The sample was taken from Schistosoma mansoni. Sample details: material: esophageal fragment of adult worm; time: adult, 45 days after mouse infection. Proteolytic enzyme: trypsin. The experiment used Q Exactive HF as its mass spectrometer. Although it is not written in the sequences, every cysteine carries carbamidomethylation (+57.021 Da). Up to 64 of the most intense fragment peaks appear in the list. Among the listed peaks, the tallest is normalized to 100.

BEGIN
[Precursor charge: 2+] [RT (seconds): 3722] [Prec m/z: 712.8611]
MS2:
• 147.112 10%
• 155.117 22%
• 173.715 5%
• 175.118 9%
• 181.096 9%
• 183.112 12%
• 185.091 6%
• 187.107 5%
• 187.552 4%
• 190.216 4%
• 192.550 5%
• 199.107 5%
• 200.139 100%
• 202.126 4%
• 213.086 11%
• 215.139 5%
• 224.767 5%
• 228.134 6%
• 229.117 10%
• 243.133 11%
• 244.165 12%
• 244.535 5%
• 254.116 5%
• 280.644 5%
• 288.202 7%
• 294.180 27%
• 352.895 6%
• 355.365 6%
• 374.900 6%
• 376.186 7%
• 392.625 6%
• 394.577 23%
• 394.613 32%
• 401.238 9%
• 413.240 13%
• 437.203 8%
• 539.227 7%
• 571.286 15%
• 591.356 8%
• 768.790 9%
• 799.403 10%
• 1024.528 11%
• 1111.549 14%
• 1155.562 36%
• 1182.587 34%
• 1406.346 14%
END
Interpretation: IEASGDNFGVFLR
Confidence in the match: very strong
Next best: nothing close
Mods: none; Theoretical neutral mass: 1423.7096 Da; Precursor error: -1.4 ppm; Cleavages seen: 5 of 12; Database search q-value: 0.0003; Observed mass: 1423.708 Da
Peaks accounted for: {"1182.587": "y11", "1111.549": "y10", "243.133": "b2", "175.118": "y1", "591.356": "y5", "288.202": "y2", "215.139": "a2"}